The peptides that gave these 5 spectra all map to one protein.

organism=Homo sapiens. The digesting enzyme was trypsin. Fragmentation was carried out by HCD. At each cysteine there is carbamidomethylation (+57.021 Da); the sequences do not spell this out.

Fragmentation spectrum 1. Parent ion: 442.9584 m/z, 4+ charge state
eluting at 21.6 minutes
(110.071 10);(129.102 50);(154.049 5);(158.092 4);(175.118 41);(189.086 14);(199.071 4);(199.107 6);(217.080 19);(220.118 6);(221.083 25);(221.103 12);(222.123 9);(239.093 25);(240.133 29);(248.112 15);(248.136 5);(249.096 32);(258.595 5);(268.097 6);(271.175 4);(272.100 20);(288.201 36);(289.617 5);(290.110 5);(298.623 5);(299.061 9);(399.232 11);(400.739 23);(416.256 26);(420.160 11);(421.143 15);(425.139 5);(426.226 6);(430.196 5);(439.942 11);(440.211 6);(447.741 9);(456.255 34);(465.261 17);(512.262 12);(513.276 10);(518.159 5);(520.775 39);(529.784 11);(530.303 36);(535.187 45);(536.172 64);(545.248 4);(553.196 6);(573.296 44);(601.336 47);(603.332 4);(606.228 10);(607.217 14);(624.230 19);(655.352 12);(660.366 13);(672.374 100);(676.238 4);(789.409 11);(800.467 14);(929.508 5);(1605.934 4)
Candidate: QHGDDASEEKAANQIR [confident, 99%]
Assigned peaks:
m/z 110.071: immonium H
m/z 158.092: y1-NH3+
m/z 175.118: y1+
m/z 189.086: internal SE-CO
m/z 199.071: internal SE-H2O
m/z 217.080: internal SE
m/z 248.112: b2-H2O+
m/z 249.096: b2-NH3+
m/z 268.097: b5-H2O++
m/z 271.175: y2-NH3+
m/z 288.201: y2+
m/z 399.232: y3-NH3+
m/z 400.739: y7++
m/z 416.256: y3+
m/z 420.160: b4-H2O+
m/z 421.143: b4-NH3+
m/z 425.139: internal HGDD
m/z 456.255: y8-H2O++
m/z 465.261: y8++
m/z 513.276: y4-NH3+
m/z 520.775: y9-H2O++
m/z 529.784: y9++
m/z 530.303: y4+
m/z 535.187: b5-H2O+
m/z 536.172: b5-NH3+
m/z 553.196: b5+
m/z 573.296: y10++
m/z 601.336: y5+
m/z 606.228: b6-H2O+
m/z 607.217: b6-NH3+
m/z 624.230: b6+
m/z 655.352: y6-NH3+
m/z 672.374: y6+
m/z 800.467: y7+
m/z 929.508: y8+

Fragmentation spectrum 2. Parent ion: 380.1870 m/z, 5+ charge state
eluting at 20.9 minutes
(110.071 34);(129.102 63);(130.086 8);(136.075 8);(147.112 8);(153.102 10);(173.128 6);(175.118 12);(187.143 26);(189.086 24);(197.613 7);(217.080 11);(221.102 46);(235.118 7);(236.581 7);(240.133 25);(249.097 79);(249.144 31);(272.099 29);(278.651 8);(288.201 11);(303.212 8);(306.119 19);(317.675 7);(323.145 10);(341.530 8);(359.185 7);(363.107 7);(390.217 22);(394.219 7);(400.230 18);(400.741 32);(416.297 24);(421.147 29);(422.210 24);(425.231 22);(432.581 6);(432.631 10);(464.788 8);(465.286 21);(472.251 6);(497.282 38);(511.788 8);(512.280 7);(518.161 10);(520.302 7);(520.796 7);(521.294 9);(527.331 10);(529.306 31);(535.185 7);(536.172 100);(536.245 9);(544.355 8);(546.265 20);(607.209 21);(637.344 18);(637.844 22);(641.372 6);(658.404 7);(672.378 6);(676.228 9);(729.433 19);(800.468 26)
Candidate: QHGDDASEEKAANQIRK [confident, 99%]
Assigned peaks:
m/z 110.071: immonium H
m/z 129.102: y1-H2O+
m/z 130.086: y1-NH3+
m/z 147.112: y1+
m/z 189.086: internal SE-CO
m/z 217.080: internal SE
m/z 249.097: b2-NH3+
m/z 303.212: y2+
m/z 306.119: b3-NH3+
m/z 323.145: b3+
m/z 400.741: y7++
m/z 416.297: y3+
m/z 421.147: b4-NH3+
m/z 425.231: y11+++
m/z 464.788: y8++
m/z 520.302: y9-H2O++
m/z 520.796: y9-NH3++
m/z 521.294: y9-NH3++ iso1
m/z 527.331: y4-NH3+
m/z 529.306: y9++
m/z 535.185: b5-H2O+
m/z 536.172: b5-NH3+
m/z 544.355: y4+
m/z 607.209: b6-NH3+
m/z 637.344: y11++
m/z 637.844: y11++ iso1
m/z 641.372: y5-NH3+
m/z 658.404: y5+
m/z 729.433: y6+
m/z 800.468: y7+

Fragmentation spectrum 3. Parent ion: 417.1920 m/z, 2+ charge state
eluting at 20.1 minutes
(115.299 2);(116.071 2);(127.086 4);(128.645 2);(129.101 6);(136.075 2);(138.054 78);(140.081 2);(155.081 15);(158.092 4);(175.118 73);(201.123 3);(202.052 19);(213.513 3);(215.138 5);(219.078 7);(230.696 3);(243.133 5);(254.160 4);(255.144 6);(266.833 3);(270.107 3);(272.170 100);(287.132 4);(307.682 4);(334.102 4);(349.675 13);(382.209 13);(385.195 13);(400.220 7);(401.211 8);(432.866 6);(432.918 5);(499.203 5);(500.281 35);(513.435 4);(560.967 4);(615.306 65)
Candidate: AM(ox)DVEPR [confident, 99%]
Assigned peaks:
m/z 155.081: b2-CH4SO+
m/z 158.092: y1-NH3+
m/z 175.118: y1+
m/z 219.078: b2+
m/z 254.160: y2-H2O+
m/z 255.144: y2-NH3+
m/z 270.107: b3-CH4SO+
m/z 272.170: y2+
m/z 334.102: b3+
m/z 385.195: precursor-CH4SO++
m/z 401.211: y3+
m/z 500.281: y4+
m/z 615.306: y5+

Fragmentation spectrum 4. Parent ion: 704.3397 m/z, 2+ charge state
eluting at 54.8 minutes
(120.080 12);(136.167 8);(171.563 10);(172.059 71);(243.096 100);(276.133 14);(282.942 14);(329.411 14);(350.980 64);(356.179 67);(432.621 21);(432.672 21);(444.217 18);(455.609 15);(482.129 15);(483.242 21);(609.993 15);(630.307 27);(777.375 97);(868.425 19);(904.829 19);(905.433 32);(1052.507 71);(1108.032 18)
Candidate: (ac)-EALFQFFHNGR [confident, 99%]
Assigned peaks:
m/z 120.080: immonium F
m/z 172.059: b1+
m/z 243.096: b2+
m/z 276.133: internal FQ
m/z 356.179: b3+
m/z 483.242: y4+
m/z 630.307: y5+
m/z 777.375: y6+
m/z 905.433: y7+
m/z 1052.507: y8+

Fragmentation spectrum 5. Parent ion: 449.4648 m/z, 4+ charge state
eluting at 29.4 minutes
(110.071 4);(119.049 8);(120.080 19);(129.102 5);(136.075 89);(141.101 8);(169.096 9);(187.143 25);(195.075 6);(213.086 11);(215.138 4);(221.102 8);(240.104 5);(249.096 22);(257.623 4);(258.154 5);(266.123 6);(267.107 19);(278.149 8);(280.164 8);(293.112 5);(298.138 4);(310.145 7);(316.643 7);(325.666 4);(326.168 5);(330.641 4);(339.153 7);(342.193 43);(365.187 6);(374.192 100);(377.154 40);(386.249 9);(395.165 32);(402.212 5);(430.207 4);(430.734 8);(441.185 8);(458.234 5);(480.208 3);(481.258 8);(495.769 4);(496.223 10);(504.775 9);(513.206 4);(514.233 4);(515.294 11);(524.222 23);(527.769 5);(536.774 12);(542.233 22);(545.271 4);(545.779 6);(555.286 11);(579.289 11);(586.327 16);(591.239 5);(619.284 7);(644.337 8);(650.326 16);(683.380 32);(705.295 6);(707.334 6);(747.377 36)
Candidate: EHQFYETLPAEM(ox)RK [confident, 99%]
Assigned peaks:
m/z 110.071: immonium H
m/z 120.080: immonium F
m/z 129.102: y1-H2O+
m/z 136.075: immonium Y
m/z 141.101: internal PA-CO
m/z 169.096: internal PA
m/z 187.143: internal TL-CO
m/z 215.138: internal TL
m/z 249.096: b2-H2O+
m/z 266.123: internal HQ
m/z 267.107: b2+
m/z 293.112: internal YE
m/z 298.138: internal PAE
m/z 325.666: y5++
m/z 342.193: y6-CH4SO++
m/z 365.187: y6-H2O++
m/z 374.192: y6++
m/z 377.154: b3-H2O+
m/z 386.249: y3-CH4SO+
m/z 395.165: b3+
m/z 430.734: y7++
m/z 481.258: y8++
m/z 515.294: y4-CH4SO+
m/z 524.222: b4-H2O+
m/z 536.774: y9-H2O++
m/z 542.233: b4+
m/z 545.779: y9++
m/z 579.289: y4+
m/z 586.327: y5-CH4SO+
m/z 650.326: y5+
m/z 683.380: y6-CH4SO+
m/z 705.295: b5+
m/z 747.377: y6+

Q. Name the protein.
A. Inositol hexakisphosphate kinase 2 (IP6K2, Q9UHH9).

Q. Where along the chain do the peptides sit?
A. AMDVEPR (7-13), EHQFYETLPAEMRK (48-61), QHGDDASEEKAANQIR (227-242), QHGDDASEEKAANQIRK (227-243), EALFQFFHNGR (287-297).

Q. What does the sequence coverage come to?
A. A total of 49 of 426 residues (12%).